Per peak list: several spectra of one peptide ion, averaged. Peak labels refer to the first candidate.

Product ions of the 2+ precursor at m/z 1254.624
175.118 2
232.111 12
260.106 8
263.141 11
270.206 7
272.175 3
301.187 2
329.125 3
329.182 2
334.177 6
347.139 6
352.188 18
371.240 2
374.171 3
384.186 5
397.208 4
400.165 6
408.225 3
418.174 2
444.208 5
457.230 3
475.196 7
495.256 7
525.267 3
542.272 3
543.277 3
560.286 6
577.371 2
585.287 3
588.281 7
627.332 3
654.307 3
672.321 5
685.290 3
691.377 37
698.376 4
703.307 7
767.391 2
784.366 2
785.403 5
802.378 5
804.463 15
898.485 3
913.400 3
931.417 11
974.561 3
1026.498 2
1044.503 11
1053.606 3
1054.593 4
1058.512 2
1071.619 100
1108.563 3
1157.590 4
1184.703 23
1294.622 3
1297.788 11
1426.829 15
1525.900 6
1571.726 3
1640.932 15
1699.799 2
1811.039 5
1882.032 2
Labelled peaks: 175.12 = y1 +R, 1108.56 = y10, 1294.62 = y12 +AD, 1571.73 = y14 +NY, 1699.80 = y15 +Q, 672.32 = y6-18, 272.18 = a2
First choice: WLPGLEIQNYADASLFADESLR (fairly confident)
Modified residues: none | Formula: C114H170N28O36 | Explained intensity: 4% | Organism: Escherichia coli

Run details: Material from Escherichia coli was analysed. Fragmentation method: HCD.